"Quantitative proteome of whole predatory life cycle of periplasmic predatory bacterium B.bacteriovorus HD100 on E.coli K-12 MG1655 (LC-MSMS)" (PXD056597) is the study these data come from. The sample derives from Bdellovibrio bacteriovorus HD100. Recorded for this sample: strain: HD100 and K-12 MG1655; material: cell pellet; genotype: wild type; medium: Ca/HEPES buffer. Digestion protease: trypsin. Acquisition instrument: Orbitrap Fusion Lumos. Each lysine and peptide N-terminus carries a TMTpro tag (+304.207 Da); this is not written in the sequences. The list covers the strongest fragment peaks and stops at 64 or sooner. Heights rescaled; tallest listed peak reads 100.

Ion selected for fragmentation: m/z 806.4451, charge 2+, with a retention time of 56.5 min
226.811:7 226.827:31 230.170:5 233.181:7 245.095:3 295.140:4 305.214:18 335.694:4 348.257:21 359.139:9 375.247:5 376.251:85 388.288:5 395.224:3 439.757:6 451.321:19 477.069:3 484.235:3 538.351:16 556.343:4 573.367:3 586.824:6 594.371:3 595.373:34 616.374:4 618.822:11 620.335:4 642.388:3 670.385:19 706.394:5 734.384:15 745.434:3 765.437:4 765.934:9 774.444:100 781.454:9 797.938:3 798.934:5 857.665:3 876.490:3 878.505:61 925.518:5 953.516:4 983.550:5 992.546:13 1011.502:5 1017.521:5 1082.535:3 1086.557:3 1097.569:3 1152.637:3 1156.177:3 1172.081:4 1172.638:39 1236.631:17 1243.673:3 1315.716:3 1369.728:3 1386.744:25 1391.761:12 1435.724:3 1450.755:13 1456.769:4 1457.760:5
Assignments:
| m/z | ion |
|---|---|
| 451.32 | y1 +K |
| 538.35 | y2 +S |
| 595.37 | y3 +G |
| 781.45 | y4 +W |
| 878.51 | y5 +P |
| 439.76 | y5²⁺ |
| 992.55 | y6 +N |
| 1236.63 | y8 +PM(ox) |
| 618.82 | y8²⁺ |
| 376.25 | b1 +A |
| 620.34 | b3 +PM(ox) |
| 734.38 | b4 +N |
| 1017.52 | b6 +PW |
| 1172.64 | y8-CH4SO |
| 586.82 | y8-CH4SO²⁺ |
| 556.34 | b3-CH4SO |
| 670.39 | b4-CH4SO |
| 953.52 | b6-CH4SO |
| 1097.57 | b8-CH4SO |
| 348.26 | a1 |
| 774.44 | parent-CH4SO²⁺ |
| 797.94 | parent-NH3²⁺ |
| 245.10 | int. PM(ox) |
| 359.14 | int. PM(ox)N |
| 305.21 | cleaved tag |
Call: APM(ox)NPWGSK
Est. probability: 0.99
Runners-up: none
PTMs: oxidation on M3; Chemical formula: C60[13C]14H116N14[15N]4O19S; Calculated monoisotopic mass: 1610.8736 Da; Mass error: +1.3 ppm; Protein match: Cytochrome c oxidase subunit 1 (ctaD, Q6MR14); Position in protein: 498-506; Organism: Bdellovibrio bacteriovorus; Neutral mass: 1610.876 Da; Residues whose order the peaks leave open: P2-M3